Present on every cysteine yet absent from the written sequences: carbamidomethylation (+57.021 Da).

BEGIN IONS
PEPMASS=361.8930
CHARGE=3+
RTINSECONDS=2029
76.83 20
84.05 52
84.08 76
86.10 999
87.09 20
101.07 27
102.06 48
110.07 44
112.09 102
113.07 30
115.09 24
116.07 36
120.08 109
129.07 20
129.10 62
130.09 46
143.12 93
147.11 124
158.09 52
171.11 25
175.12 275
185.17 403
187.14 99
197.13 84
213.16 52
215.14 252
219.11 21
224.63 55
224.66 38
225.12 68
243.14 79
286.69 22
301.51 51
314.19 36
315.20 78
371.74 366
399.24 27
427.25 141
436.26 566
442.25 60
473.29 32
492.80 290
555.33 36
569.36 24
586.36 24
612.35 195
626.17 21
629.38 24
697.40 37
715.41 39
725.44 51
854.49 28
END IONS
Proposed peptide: VLELGLQRR, low, 50%; or VIELGLQRR, low, 50%
Labelled peaks, assuming the first:
mz,ion
86.10,L/I immonium
436.26,y7²⁺
185.17,a2
371.74,y6²⁺
492.80,y8²⁺
175.12,y1
215.14,int LE-CO
612.35,y5-NH3
427.25,y7-H2O²⁺
112.09,R-NH3 immonium
143.12,int LG-CO
243.14,int LE
315.20,y5²⁺
225.12,int LE-H2O
442.25,y3-NH3
158.09,y1-NH3
213.16,b2
84.05,E-H2O immonium
725.44,y6-NH3
102.06,E immonium
314.19,y2-NH3
555.33,y4-NH3
854.49,y7-NH3
101.07,Q immonium
171.11,int LG
629.38,y5
286.69,y4²⁺

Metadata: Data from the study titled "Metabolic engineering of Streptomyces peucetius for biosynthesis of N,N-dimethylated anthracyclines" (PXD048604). The sample was prepared from Streptomyces peucetius subsp. caesius. The protein sample was treated with trypsin for digestion. Which instrument and fragmentation? Q Exactive HF and HCD.